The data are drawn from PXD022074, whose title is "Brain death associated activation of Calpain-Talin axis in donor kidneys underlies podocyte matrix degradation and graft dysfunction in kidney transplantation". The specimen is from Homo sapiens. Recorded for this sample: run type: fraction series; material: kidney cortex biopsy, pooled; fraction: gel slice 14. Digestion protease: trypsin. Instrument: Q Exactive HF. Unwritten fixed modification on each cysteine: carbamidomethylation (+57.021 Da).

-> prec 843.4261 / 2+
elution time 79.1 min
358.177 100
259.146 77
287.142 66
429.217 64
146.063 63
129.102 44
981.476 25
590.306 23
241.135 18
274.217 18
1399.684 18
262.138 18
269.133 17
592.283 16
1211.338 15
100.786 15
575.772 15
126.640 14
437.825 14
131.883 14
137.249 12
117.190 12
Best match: (+26.02)-M(+15.99)LAAYLYEVSQLKD (confidence 90%)
PTMs: an acetaldehyde adduct on the N-terminus and oxidation on M1
Monoisotopic mass: 1684.8382 Da
Precursor mass error: -0.3 ppm
Intensity explained: 72%
Protein match: Cytosolic non-specific dipeptidase (CNDP2, Q96KP4)
Protein's organism: Homo sapiens
Observed mass: 1684.838 Da
Fragment matches: 146.063 is a1, 259.146 is a2, 262.138 is y2, 269.133 is b2-H2O, 287.142 is b2, 358.177 is b3, 429.217 is b4, 590.306 is y5, 592.283 is b5, 981.476 is y8, 1399.684 is y12